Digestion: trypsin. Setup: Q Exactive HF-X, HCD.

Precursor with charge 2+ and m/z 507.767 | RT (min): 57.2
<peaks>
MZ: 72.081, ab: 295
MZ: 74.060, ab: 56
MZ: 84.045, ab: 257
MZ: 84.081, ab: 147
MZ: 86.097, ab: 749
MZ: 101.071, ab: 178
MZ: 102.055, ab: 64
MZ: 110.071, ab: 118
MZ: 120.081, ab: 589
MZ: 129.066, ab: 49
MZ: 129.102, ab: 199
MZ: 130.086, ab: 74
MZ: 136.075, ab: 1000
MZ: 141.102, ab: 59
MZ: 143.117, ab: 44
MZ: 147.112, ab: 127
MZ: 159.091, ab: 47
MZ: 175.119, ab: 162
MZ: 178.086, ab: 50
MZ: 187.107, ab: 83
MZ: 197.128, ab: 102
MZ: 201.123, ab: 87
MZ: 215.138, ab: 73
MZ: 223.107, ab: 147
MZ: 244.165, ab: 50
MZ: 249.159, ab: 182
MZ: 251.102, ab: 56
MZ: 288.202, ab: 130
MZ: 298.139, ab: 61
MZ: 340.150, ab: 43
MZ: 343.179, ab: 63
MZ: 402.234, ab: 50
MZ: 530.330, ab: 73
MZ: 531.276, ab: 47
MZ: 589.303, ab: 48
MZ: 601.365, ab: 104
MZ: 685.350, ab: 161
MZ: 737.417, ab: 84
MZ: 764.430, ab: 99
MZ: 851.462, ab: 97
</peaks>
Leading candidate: YSYALELR
Certainty: almost certain, 99%
Mods: none
Calculated monoisotopic mass: 1013.5182 Da
Explained intensity: 48%
Neutral mass: 1013.519 Da
Stretches of unproven order: L5-E6
Assignments:
<peaks>
MZ: 72.081, ab: 295, ann: n/a
MZ: 74.060, ab: 56, ann: n/a
MZ: 84.045, ab: 257, ann: imm. E-H2O
MZ: 84.081, ab: 147, ann: n/a
MZ: 86.097, ab: 749, ann: imm. L/I
MZ: 101.071, ab: 178, ann: n/a
MZ: 102.055, ab: 64, ann: imm. E
MZ: 110.071, ab: 118, ann: n/a
MZ: 120.081, ab: 589, ann: n/a
MZ: 129.066, ab: 49, ann: n/a
MZ: 129.102, ab: 199, ann: n/a
MZ: 130.086, ab: 74, ann: n/a
MZ: 136.075, ab: 1000, ann: imm. Y
MZ: 141.102, ab: 59, ann: n/a
MZ: 143.117, ab: 44, ann: n/a
MZ: 147.112, ab: 127, ann: n/a
MZ: 159.091, ab: 47, ann: n/a
MZ: 175.119, ab: 162, ann: y1
MZ: 178.086, ab: 50, ann: n/a
MZ: 187.107, ab: 83, ann: n/a
MZ: 197.128, ab: 102, ann: n/a
MZ: 201.123, ab: 87, ann: n/a
MZ: 215.138, ab: 73, ann: n/a
MZ: 223.107, ab: 147, ann: a2
MZ: 244.165, ab: 50, ann: n/a
MZ: 249.159, ab: 182, ann: n/a
MZ: 251.102, ab: 56, ann: b2
MZ: 288.202, ab: 130, ann: y2
MZ: 298.139, ab: 61, ann: n/a
MZ: 340.150, ab: 43, ann: n/a
MZ: 343.179, ab: 63, ann: n/a
MZ: 402.234, ab: 50, ann: n/a
MZ: 530.330, ab: 73, ann: y4
MZ: 531.276, ab: 47, ann: n/a
MZ: 589.303, ab: 48, ann: n/a
MZ: 601.365, ab: 104, ann: y5
MZ: 685.350, ab: 161, ann: n/a
MZ: 737.417, ab: 84, ann: n/a
MZ: 764.430, ab: 99, ann: y6
MZ: 851.462, ab: 97, ann: y7
</peaks>